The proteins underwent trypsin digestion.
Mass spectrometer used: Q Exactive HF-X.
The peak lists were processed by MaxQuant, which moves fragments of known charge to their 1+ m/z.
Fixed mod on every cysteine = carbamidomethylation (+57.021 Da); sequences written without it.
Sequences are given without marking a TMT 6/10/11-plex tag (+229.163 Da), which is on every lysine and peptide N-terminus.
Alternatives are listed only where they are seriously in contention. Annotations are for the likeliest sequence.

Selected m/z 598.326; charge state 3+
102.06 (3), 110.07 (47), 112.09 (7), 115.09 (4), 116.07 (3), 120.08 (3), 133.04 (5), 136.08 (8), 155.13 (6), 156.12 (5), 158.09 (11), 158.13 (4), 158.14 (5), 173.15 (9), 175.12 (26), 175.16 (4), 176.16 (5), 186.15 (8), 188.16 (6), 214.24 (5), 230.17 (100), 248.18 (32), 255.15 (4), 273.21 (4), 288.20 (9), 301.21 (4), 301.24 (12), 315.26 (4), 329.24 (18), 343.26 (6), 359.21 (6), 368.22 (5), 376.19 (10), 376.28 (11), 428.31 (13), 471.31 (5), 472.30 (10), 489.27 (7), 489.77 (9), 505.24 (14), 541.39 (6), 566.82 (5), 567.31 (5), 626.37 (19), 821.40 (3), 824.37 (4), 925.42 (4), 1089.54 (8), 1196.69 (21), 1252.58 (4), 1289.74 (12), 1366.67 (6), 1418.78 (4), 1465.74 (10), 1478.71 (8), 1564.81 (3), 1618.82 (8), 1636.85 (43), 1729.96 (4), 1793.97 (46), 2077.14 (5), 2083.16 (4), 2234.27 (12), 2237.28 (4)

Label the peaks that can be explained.
y1 +R at 175.12 | y4 +SGG at 376.19 | y5 +E at 505.24 | y7^2 +KD at 489.27 | y9 +CD at 1252.58 | b1 +V at 329.24 | b2 +V at 428.31 | b3 +I at 541.39 | y1-NH3 at 158.09 | a1 at 301.24 | E immonium at 102.06 | R-NH3 immonium at 112.09 | C(cam) immonium at 133.04 | intact tag at 230.17 | y7^2 13C at 489.77

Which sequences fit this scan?
VVICDKDESGGR
Confidence: almost certain, 99%
Could also be: n/a

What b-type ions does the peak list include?
b1, b2 and b3.

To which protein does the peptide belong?
L-fucose dehydrogenase (HSD17B14, Q9BPX1), residues 36 to 47.

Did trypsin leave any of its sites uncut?
The sequence shows 1: after K6.